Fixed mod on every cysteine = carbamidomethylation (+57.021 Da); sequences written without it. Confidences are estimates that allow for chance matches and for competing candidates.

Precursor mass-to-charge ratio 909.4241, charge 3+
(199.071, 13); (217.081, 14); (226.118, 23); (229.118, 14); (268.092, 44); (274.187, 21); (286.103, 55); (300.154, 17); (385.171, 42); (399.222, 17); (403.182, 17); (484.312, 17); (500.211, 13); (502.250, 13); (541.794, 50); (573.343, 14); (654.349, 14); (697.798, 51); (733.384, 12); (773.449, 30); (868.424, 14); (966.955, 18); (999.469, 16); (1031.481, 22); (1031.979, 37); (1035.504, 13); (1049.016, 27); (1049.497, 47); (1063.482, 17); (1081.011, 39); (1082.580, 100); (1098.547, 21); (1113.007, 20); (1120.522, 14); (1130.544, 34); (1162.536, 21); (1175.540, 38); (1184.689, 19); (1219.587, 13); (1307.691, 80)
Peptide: DTSVVVEM(ox)DNSRNLDM(ox)DSIVAEVR
Certainty: 0.90
Formula: C109H184N32O45S2
Theoretical neutral mass: 2725.2535 Da
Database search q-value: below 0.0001
Taxon: Danio rerio
Precursor neutral mass: 2725.250 Da
Marked peaks: 286.10 is b3-H2O, 385.17 is b4-H2O, 1081.01 is y19-CH4SO++, 1031.98 is y18-CH4SO++ 13C, 773.45 is y7, 1031.48 is y18-CH4SO++, 1162.54 is b21++, 274.19 is y2, 1113.01 is y19++, 403.18 is b4, 399.22 is int VAEV, 1063.48 is y18++, 300.15 is int VAE, 573.34 is y5, 217.08 is b2, 1035.50 is y9, 502.25 is b5, 199.07 is b2-H2O

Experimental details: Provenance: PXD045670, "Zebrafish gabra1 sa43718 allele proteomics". The sample was prepared from Danio rerio. Experimental condition: material: whole brain homogenate. The digesting enzyme was trypsin. Instrument used: Q Exactive.